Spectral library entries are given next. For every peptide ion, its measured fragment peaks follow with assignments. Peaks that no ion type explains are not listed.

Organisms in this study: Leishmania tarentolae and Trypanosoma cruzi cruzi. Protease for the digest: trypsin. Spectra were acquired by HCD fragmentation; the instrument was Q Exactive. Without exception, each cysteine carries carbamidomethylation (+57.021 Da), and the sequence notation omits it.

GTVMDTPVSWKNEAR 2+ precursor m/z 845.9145
159.08 6 b2
169.13 4 internal-PV-28
171.11 3 internal-TP-28
175.12 15 y1
197.13 3 internal-PV
199.11 3 internal-TP
203.12 5 internal-VM-28
217.08 5 internal-DT
231.12 4 internal-VM
240.13 57 b3-18
246.16 16 y2
247.07 6 internal-MD
258.14 21 b3
346.14 10 internal-VMD
348.12 6 internal-MDT
375.20 4 y3
389.18 5 b4
447.19 3 internal-TVMD
486.20 3 b5-18
489.24 8 y4
543.79 9 y9(2+)
587.25 7 b6-18
594.31 7 y10(2+)
605.26 6 b6
617.34 9 y5
717.35 8 y12(2+)
766.89 3 y13(2+)
803.42 11 y6
890.45 24 y7
989.52 9 y8
1069.54 5 y9-17
1086.57 100 y9
1187.61 21 y10
1302.65 36 y11
1433.68 22 y12
Confidence in the match: 99%

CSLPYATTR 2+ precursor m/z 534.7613
86.10 34 immonium L/I
133.04 15 a1
175.12 8 y1
183.15 2 internal-LP-28
211.14 2 internal-LP
220.08 20 a2
230.06 26 b2-18
233.13 6 internal-PY-28
248.07 35 b2
259.14 2 y2-17
261.12 3 internal-PY
276.17 3 y2
332.16 3 internal-PYA
343.14 34 b3-18
361.15 13 b3
377.21 2 y3
448.25 10 y4
611.31 11 y5
690.36 2 y6-18
691.34 4 y6-17
708.37 100 y6
821.45 13 y7
908.48 4 y8
Confidence in the match: 99%